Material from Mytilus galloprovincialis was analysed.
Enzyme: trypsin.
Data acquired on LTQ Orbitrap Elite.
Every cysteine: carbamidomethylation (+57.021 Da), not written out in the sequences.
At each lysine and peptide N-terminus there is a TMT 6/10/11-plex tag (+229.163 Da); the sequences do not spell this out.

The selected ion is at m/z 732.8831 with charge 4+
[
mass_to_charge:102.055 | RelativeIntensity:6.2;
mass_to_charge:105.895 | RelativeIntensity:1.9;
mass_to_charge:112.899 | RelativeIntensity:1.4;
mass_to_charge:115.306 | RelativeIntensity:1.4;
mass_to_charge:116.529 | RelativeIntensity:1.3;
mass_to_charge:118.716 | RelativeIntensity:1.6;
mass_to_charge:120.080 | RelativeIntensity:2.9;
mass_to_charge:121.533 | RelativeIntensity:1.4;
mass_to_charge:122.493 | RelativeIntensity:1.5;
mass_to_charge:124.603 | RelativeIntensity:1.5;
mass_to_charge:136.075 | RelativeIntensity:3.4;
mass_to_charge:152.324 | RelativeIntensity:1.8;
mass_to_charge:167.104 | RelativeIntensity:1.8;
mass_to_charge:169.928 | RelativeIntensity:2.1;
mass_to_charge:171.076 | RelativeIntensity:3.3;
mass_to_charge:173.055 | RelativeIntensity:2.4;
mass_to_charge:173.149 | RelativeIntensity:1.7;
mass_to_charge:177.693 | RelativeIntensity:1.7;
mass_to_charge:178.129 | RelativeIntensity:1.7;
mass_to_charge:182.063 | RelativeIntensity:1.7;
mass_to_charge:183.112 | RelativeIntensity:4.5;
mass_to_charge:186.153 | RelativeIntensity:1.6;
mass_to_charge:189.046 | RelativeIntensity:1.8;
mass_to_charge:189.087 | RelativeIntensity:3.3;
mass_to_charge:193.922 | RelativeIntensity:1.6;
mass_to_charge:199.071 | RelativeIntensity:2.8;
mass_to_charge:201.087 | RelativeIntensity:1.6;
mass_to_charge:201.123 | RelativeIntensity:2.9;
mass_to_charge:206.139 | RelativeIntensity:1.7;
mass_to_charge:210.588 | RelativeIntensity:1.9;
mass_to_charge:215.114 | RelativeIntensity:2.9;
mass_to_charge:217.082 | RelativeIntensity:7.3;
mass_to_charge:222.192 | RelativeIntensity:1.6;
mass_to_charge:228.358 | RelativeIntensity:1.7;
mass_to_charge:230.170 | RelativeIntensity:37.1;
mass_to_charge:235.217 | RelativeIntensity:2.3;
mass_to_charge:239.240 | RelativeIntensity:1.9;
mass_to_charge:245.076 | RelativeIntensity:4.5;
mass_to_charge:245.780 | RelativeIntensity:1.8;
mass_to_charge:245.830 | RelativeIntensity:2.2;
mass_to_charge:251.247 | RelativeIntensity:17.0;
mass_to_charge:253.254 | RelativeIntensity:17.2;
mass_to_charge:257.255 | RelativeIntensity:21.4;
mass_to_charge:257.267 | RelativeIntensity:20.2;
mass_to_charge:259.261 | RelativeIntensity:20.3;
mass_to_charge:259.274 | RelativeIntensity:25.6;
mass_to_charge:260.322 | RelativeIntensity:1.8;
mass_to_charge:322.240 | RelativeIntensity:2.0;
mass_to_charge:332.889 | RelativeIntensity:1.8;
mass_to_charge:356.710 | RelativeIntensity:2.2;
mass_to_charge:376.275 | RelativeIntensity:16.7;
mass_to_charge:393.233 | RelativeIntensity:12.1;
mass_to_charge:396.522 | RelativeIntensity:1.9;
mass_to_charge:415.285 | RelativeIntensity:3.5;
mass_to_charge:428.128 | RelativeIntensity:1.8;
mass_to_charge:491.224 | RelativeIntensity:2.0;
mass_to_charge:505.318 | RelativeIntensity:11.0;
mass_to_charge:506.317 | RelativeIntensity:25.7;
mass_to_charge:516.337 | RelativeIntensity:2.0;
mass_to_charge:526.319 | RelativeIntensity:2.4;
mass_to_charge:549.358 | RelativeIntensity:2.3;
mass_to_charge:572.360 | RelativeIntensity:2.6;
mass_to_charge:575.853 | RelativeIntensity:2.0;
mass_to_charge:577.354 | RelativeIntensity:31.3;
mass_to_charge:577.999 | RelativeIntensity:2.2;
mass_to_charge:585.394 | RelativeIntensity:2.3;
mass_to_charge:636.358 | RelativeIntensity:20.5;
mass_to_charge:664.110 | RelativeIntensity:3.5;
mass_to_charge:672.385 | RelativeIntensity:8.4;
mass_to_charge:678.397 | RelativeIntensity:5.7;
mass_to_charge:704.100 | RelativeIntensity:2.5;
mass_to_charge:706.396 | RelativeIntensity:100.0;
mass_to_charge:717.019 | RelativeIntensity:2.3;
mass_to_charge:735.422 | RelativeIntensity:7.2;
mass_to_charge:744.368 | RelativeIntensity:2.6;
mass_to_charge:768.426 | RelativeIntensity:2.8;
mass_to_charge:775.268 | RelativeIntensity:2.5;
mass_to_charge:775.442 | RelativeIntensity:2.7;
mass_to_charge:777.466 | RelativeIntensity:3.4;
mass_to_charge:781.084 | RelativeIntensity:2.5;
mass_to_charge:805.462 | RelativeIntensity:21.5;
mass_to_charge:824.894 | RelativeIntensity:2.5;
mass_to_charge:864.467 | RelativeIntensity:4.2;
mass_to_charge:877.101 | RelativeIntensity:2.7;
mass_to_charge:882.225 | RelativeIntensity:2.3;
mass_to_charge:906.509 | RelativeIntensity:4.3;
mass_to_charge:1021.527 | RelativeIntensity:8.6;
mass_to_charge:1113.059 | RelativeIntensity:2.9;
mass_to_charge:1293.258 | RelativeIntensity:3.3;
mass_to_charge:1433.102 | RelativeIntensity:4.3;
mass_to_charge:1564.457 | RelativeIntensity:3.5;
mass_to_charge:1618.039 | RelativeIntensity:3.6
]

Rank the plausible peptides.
{"YLAEVTDEDGAEGKQEVMEK": "99%"}

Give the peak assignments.
y1 376.275, y2 505.318, y3 636.358, y4 735.422, y5 864.467, y9^2 768.426, b1 393.233, b2 506.317, b3 577.354, b4 706.396, b5 805.462, b6 906.509, a3 549.358, a4 678.397, a5 777.466, DG internal 173.055, VT-H2O internal 183.112, TD-CO internal 189.087, TD-H2O internal 199.071, AE internal 201.087, VT internal 201.123, TD internal 217.082, DE internal 245.076, GK internal 415.285, EGKQ internal 672.385, Imm-E 102.055, Imm-Y 136.075, cleaved tag 230.170

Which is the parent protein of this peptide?
14-3-3 protein epsilon (MGAL_10B065428, A0A8B6HIS2), residues 140 to 159.

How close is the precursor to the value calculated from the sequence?
Theory gives m/z 732.8833; the error is then -0.3 ppm.